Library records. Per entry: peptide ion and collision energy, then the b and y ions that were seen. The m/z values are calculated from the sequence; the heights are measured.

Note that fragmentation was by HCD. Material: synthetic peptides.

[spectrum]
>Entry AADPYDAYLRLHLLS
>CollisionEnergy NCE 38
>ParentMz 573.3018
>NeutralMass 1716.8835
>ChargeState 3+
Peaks
- (106.050,34) [y1]
- (110.071,451) [imm H]
- (143.081,999) [b2]
- (219.134,158) [y2]
- (258.108,403) [b3]
- (469.277,52) [y4]
- (582.361,20) [y5]
- (600.840,55) [y10^2]
- (682.372,68) [y11^2]
- (730.898,91) [y12^2]
- (738.462,154) [y6]
- (851.546,199) [y7]
- (1014.609,228) [y8]
- (1085.647,296) [y9]
- (1200.674,421) [y10]
- (1363.737,194) [y11]

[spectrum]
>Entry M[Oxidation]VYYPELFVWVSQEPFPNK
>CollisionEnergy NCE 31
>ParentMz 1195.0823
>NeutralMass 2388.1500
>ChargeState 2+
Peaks
- (247.111,527) [b2]
- (358.208,327) [y3]
- (410.174,999) [b3]
- (573.238,76) [b4]
- (602.330,347) [y5]
- (731.372,48) [y6]
- (946.463,248) [y8]
- (1045.531,125) [y9]
- (1231.611,254) [y10]
- (1330.679,152) [y11]
- (1477.747,80) [y12]

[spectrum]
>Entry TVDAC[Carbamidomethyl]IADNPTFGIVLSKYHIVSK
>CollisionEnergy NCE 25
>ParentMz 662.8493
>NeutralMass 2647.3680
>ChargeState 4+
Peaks
- (147.113,71) [y1]
- (201.123,305) [b2]
- (234.145,26) [y2]
- (316.150,80) [b3]
- (333.213,21) [y3]
- (387.187,40) [b4]
- (497.629,14) [y13^3]
- (547.218,63) [b5]
- (563.663,183) [y15^3]
- (587.353,25) [y10^2]
- (601.677,38) [y16^3]
- (660.302,87) [b6]
- (663.698,999) [y18^3]
- (672.406,97) [y12^2]
- (701.393,30) [y19^3]
- (735.033,18) [b20^3]
- (745.940,142) [y13^2]
- (754.737,57) [y20^3]
- (778.416,57) [y21^3]
- (796.464,90) [y14^2]
- (816.758,21) [y22^3]
- (844.990,315) [y15^2]
- (902.012,97) [y16^2]
- (959.525,136) [y17^2]
- (995.044,119) [y18^2]
- (1051.586,55) [y19^2]
- (1173.699,15) [y10]

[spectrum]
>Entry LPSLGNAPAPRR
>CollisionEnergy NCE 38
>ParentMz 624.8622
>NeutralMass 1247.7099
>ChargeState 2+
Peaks
- (175.119,399) [y1]
- (211.144,136) [b2]
- (298.176,253) [b3]
- (334.204,13) [y6^2]
- (391.225,9) [y7^2]
- (419.736,62) [y8^2]
- (428.273,56) [y3]
- (468.282,20) [b5]
- (476.278,93) [y9^2]
- (499.310,16) [y4]
- (519.794,167) [y10^2]
- (568.320,999) [y11^2]
- (582.325,37) [b6]
- (596.363,276) [y5]
- (653.362,47) [b7]
- (667.400,79) [y6]
- (781.443,67) [y7]
- (821.452,256) [b9]
- (838.464,190) [y8]
- (951.548,67) [y9]
- (1038.580,155) [y10]
- (1074.605,61) [b11]
- (1135.633,47) [y11]

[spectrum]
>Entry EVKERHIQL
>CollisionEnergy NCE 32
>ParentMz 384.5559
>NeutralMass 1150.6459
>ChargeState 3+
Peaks
- (132.102,999) [y1]
- (229.118,32) [b2]
- (260.160,76) [y2]
- (321.682,31) [b5^2]
- (390.212,161) [b6^2]
- (398.227,39) [y6^2]
- (446.754,278) [b7^2]
- (462.275,49) [y7^2]
- (486.256,17) [b4]
- (510.783,37) [b8^2]
- (642.357,153) [b5]
- (779.416,235) [b6]
- (795.447,37) [y6]
- (892.500,30) [b7]

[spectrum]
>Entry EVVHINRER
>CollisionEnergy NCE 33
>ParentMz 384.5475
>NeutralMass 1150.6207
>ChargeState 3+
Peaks
- (175.119,242) [y1]
- (229.118,42) [b2]
- (287.656,87) [y4^2]
- (304.162,49) [y2]
- (344.198,517) [y5^2]
- (412.728,999) [y6^2]
- (460.263,11) [y3]
- (462.262,663) [y7^2]
- (511.796,92) [y8^2]
- (574.306,70) [y4]
- (687.390,84) [y5]
- (824.449,10) [y6]

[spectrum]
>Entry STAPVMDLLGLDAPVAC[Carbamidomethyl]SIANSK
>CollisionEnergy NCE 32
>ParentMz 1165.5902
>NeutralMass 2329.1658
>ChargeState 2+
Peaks
- (147.113,32) [y1]
- (189.087,13) [b2]
- (234.145,140) [y2]
- (260.124,32) [b3]
- (348.188,204) [y3]
- (357.177,138) [b4]
- (419.225,432) [y4]
- (456.245,132) [b5]
- (532.309,139) [y5]
- (559.287,18) [y11^2]
- (587.286,54) [b6]
- (619.341,297) [y6]
- (702.313,117) [b7]
- (758.395,17) [y15^2]
- (779.372,421) [y7]
- (815.397,128) [b8]
- (850.409,407) [y8]
- (928.481,66) [b9]
- (949.477,72) [y9]
- (985.502,62) [b10]
- (1036.032,24) [y20^2]
- (1046.530,834) [y10]
- (1071.550,14) [y21^2]
- (1098.586,33) [b11]
- (1117.567,583) [y11]
- (1213.613,18) [b12]
- (1232.594,592) [y12]
- (1284.650,20) [b13]
- (1345.678,238) [y13]
- (1402.699,999) [y14]
- (1480.772,9) [b15]
- (1515.784,317) [y15]
- (1628.868,79) [y16]
- (1743.895,82) [y17]